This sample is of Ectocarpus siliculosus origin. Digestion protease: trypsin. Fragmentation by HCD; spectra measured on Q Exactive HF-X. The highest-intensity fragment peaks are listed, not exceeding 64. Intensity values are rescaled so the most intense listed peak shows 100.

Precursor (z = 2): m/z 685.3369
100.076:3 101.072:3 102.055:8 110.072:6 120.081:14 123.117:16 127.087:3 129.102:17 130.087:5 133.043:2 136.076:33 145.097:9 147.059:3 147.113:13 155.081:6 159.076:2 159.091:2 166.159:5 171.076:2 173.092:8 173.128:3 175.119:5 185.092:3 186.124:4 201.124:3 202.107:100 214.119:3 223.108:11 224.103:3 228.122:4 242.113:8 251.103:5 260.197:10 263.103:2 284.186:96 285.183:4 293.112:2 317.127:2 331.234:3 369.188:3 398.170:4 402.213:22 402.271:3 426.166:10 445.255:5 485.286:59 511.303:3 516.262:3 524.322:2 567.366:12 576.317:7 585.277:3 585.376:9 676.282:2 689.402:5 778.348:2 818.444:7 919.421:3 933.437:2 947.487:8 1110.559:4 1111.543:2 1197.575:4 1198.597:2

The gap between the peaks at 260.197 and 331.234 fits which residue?
The gap comes to 71.037. The residue that fits is alanine (A), residue mass 71.037.

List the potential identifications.
ATSYEEIC(+71.04)AAIK (prob. 0.90)

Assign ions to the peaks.
147.113 → y1
260.197 → y2
331.234 → y3
402.271 → y4
576.317 → y5
689.402 → y6
818.444 → y7
947.487 → y8
1110.559 → y9
1197.575 → y10
173.092 → b2
129.102 → y1-H2O
130.087 → y1-NH3
155.081 → b2-H2O
242.113 → b3-H2O
145.097 → a2
317.127 → int(C(+71.04)AA)
102.055 → imm E
136.076 → imm Y

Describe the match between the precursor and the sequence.
m/z calculated: 685.3370. Resulting error: -0.2 ppm.

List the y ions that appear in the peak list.
y1, y2, y3, y4, y5, y6, y7, y8, y9 and y10.